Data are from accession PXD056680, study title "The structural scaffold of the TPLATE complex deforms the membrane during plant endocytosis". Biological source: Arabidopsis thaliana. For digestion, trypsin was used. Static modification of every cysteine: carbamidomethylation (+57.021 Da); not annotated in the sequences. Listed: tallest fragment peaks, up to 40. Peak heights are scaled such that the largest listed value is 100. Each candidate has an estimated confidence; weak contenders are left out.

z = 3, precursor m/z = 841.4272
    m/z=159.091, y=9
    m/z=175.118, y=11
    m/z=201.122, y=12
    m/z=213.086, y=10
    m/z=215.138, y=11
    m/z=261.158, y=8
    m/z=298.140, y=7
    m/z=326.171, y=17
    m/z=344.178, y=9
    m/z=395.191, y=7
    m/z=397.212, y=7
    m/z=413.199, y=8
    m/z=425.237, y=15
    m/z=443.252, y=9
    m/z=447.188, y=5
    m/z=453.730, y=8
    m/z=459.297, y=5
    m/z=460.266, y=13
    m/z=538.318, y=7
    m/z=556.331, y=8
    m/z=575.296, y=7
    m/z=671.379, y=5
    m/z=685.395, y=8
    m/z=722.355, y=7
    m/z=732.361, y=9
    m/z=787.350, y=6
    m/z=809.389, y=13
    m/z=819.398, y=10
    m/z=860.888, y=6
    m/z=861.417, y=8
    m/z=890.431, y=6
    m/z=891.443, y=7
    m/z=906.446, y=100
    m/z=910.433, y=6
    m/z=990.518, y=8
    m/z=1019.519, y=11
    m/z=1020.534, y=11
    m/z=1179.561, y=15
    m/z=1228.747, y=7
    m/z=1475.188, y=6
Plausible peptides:
  EITVLFVPDLSECLPSFDVWR: 0.99
Modifications: only the fixed ones; Elemental formula: C117H176N26O34S; Precursor error: +1.4 ppm; Bonds covered: 13 of 20; Precursor neutral mass: 2521.260 Da; Order not shown by the fragments: E1-T3, P8-E12, V19-W20
What each peak is:
- imm. W, 159.091
- y(1)+, 175.118
- int(TV), 201.122
- int(PD), 213.086
- a(2)+, 215.138
- int(LF), 261.158
- b(3)-H2O+, 326.171
- b(3)+, 344.178
- int(PDLS), 413.199
- b(4)-H2O+, 425.237
- b(4)+, 443.252
- int(PSFD), 447.188
- y(7)++, 453.730
- int(VLFV), 459.297
- y(3)+, 460.266
- b(5)-H2O+, 538.318
- b(5)+, 556.331
- y(4)+, 575.296
- b(6)-H2O+, 685.395
- y(5)+, 722.355
- y(6)+, 809.389
- y(14)++, 860.888
- y(7)+, 906.446
- y(15)++, 910.433
- y(8)+, 1019.519
- y(9)+, 1179.561